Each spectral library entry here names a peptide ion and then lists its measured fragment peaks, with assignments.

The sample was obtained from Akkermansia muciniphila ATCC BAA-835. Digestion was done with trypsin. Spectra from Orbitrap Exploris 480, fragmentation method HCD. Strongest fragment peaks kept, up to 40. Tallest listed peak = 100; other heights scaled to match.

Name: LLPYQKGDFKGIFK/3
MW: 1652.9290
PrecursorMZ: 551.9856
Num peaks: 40
129.102 24 y1-H2O
136.076 6 immonium Y
147.113 13 y1
175.119 9
185.164 10
199.180 74 a2
217.137 32
227.175 18 b2
233.128 28 int PY-CO
245.132 20
261.123 16 int PY
294.181 14 y2
344.202 6
370.228 19 y6^2+
379.718 6
388.231 12
389.181 13 int PYQ
464.287 17 y4
470.923 6
476.594 72 y12^3+
517.264 9
575.326 15 y10-H2O^2+
575.820 21 y10-NH3^2+
584.329 11 y10^2+
627.334 6
641.333 9
646.298 17
665.861 29 y11^2+
689.324 14 int PYQKGD
705.384 6 y12-H2O^2+
714.387 100 y12^2+
739.451 8 y6
759.383 22
858.450 33
873.456 7
911.501 28 y8
1039.595 18 y9
1134.598 7
1150.624 6 y10-NH3
1167.650 7 y10
Confidence in the match: firm

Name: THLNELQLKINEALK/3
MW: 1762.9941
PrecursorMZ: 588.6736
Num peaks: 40
129.102 24 y1-H2O
130.086 10 y1-NH3
142.123 11
147.113 20 y1
167.093 7
187.144 35
195.087 10
197.128 9
201.123 6
215.139 24
217.082 7
222.087 7
239.114 35 b2
312.155 30
330.166 55
352.198 10 b3
357.177 8 int LNE
385.190 10
415.254 10
523.236 19
554.989 20 y14^3+
574.321 9 y5
595.282 14 b5
687.403 17 y6
706.909 13 y12^2+
708.368 11 b6
733.373 83
734.376 100
763.452 34 y13^2+
815.502 14 y7
836.426 9 b7
846.459 13
847.461 21
928.583 12 y8
949.508 8 b8
961.486 22
962.487 62
1056.647 6 y9
1062.533 7
1063.533 27
Confidence in the match: firm